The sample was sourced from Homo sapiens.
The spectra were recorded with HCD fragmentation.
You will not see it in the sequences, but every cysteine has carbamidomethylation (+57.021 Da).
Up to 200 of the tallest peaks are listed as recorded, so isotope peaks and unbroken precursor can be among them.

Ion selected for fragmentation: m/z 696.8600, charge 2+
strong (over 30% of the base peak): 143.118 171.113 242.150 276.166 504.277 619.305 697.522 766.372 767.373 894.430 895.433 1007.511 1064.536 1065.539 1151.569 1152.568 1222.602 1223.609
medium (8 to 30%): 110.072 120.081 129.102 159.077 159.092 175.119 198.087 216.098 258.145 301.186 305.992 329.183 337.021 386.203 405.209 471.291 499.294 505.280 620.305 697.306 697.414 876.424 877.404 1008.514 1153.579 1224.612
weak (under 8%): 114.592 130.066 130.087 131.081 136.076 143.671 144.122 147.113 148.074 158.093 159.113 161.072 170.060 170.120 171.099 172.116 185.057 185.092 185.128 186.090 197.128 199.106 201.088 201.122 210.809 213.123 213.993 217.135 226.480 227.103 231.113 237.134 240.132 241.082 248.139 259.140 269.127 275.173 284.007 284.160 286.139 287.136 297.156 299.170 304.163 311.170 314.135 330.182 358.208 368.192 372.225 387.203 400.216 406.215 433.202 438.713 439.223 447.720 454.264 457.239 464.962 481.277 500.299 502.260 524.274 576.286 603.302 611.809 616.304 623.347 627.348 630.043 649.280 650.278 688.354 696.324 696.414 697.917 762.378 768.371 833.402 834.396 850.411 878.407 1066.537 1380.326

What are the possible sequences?
AVASGLQFDVETR
Conf.: 0.99

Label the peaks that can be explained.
[(120.081, "F immonium"), (131.081, "internal AS-CO"), (143.118, "a2"), (144.122, "a2 iso1"), (158.093, "y1-NH3"), (159.077, "internal AS"), (171.113, "b2"), (172.116, "b2 iso1"), (175.119, "y1"), (198.087, "internal ASG-H2O"), (216.098, "internal ASG"), (240.132, "internal VAS-H2O"), (242.150, "b3"), (258.145, "internal VAS"), (259.140, "y2-NH3"), (276.166, "y2"), (299.170, "internal GLQ"), (301.186, "a4"), (311.170, "b4-H2O"), (329.183, "b4"), (358.208, "a5"), (368.192, "b5-H2O"), (386.203, "b5"), (387.203, "b5 iso1"), (405.209, "y3"), (406.215, "y3 iso1"), (438.713, "y7-H2O++"), (447.720, "y7++"), (481.277, "b6-H2O"), (504.277, "y4"), (505.280, "y4 iso1"), (576.286, "y10++"), (611.809, "y11++"), (619.305, "y5"), (620.305, "y5 iso1"), (627.348, "b7"), (766.372, "y6"), (767.373, "y6 iso1"), (768.371, "y6 iso2"), (876.424, "y7-H2O"), (877.404, "y7-NH3"), (878.407, "y7-NH3 iso1"), (894.430, "y7"), (895.433, "y7 iso1"), (1007.511, "y8"), (1008.514, "y8 iso1"), (1064.536, "y9"), (1065.539, "y9 iso1"), (1066.537, "y9 iso2"), (1151.569, "y10"), (1152.568, "y10 iso1"), (1153.579, "y10 iso2"), (1222.602, "y11"), (1223.609, "y11 iso1"), (1224.612, "y11 iso2")]